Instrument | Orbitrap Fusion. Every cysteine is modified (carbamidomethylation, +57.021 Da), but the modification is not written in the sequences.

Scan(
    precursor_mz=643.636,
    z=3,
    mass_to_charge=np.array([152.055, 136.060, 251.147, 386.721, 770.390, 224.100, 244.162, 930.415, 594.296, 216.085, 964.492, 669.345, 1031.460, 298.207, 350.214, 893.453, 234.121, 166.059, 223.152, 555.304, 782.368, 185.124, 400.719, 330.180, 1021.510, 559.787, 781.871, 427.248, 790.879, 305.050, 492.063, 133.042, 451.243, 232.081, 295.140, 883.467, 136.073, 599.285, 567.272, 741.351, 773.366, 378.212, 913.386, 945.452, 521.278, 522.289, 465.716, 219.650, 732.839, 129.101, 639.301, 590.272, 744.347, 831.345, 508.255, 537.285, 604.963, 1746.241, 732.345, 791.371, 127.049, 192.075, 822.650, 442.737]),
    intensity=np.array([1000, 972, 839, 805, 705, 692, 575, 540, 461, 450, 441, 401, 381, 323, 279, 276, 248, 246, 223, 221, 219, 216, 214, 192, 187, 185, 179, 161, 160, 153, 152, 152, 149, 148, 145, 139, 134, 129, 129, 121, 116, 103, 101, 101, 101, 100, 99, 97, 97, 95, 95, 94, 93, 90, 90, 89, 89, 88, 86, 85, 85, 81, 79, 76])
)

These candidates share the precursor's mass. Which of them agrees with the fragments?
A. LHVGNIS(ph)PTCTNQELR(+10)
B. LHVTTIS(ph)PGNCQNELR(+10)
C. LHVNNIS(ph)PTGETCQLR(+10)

A. Matched ions (b and y): 12 for A, 6 for B and 4 for C.

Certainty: 99%
Fragment ions: {"y(1)+": 185.124, "y(2)+": 298.207, "y(3)+": 427.248, "y(4)+": 555.304, "y(5)+": 669.345, "y(6)+": 770.390, "y(7)+": 930.415, "y(7)++": 465.716, "y(8)+": 1031.460, "b(2)+": 251.147, "b(3)+": 350.214, "b(5)+": 521.278, "y(7)-NH3+": 913.386, "y(13)-H3PO4++": 741.351, "y(14)-H3PO4++": 790.879, "y(14)-NH3++": 831.345, "b(8)-H3PO4++": 400.719, "b(9)-H3PO4++": 451.243, "a(2)+": 223.152, "imm(C(cam))": 133.042, "y(14)-H3PO4++ isotope": 791.371}